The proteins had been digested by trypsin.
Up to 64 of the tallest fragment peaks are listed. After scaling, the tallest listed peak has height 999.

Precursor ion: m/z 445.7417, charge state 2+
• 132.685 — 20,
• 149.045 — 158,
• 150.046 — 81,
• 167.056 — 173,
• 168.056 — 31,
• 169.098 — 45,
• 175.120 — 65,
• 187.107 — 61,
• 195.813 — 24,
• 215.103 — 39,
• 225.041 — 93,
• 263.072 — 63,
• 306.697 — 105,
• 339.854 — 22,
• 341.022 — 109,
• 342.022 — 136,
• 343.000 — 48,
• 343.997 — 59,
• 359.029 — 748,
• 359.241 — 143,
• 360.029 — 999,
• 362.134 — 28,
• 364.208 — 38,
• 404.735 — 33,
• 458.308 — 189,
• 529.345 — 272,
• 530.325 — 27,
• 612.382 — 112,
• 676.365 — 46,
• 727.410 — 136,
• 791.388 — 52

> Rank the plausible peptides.
1. VDM[+15.9949]AVALR | near certain

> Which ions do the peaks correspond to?
175.12	y1
187.11	a2
215.10	b2
359.24	y3
362.13	b3
458.31	y4
529.35	y5
612.38	y6-CH4SO
727.41	y7-CH4SO

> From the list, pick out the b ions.
b2 and b3.

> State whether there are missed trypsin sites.
No, none.